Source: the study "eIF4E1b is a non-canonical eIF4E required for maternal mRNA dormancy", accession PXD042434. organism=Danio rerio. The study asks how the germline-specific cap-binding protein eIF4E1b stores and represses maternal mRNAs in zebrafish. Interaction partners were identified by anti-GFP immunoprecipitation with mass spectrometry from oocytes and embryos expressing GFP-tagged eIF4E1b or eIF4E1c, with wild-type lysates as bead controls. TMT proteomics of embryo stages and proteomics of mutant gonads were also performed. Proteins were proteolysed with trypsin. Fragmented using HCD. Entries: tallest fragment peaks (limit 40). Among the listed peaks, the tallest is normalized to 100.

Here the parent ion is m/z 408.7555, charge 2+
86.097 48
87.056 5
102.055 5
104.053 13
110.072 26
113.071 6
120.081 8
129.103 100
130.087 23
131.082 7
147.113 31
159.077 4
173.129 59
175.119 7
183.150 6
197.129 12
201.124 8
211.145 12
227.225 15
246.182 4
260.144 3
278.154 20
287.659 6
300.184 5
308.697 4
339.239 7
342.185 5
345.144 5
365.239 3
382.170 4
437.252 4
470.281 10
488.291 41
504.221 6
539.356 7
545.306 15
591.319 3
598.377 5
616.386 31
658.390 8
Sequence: SLKPIMK, probability 99%
Elemental formula: C37H69N9O9S
Calculated mass: 815.4939 Da
Precursor error: +3.1 ppm
Cleavages seen: 5 of 6
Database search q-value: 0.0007
Observed mass: 815.496 Da
Specificity: one end was not made by the enzyme
Order not fixed by the main ion series: P4-I5
Fragment ions:
129.103 y1-H2O
173.129 a2
86.097 immonium L/I
488.291 y4
616.386 y5
147.113 y1
130.087 y1-NH3
278.154 y2
104.053 immonium M
211.145 internal-PI
470.281 y4-H2O
201.124 b2
339.239 internal-LKP
539.356 b5
183.150 internal-PI-CO
342.185 internal-PIM
300.184 y5-NH3++
308.697 y5++
260.144 y2-H2O
365.239 y6++